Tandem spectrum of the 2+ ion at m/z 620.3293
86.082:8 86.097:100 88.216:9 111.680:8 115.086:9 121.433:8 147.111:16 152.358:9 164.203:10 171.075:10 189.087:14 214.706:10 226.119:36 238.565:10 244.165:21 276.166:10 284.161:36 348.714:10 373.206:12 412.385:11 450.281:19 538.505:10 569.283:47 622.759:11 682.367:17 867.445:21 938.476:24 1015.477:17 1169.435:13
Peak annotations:
86.097 → imm. L/I
569.283 → y5
284.161 → b3-H2O
938.476 → y9
244.165 → y2
867.445 → y8
682.367 → y6
147.111 → y1
189.087 → b2
373.206 → b4
171.075 → b2-H2O
Candidate: STLANAIMGHPK
Est. probability: 0.99
Modifications: none
Formula: C53H90N16O16S
Precursor mass error: -0.1 ppm
Bonds covered: 7 of 11
Protein: Putative FeS assembly ATPase SufC (sufC, A0A060HL39)
Position in protein: 43-54
Residues the ladder does not order: S1-T2, N5-A6, M8-H10

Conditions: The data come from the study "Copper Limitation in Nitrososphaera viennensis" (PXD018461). Organism(s): Nitrososphaera viennensis EN76. The sample: strain: EN76; material: cells; treatment: copper limitation (TETA chelator); time: 13 days; extract: TRIzol protein extract. Enzymatic digestion was performed using trypsin. Note that the instrument was Q Exactive Plus. The software merged each recognised isotope cluster into one peak at charge 1.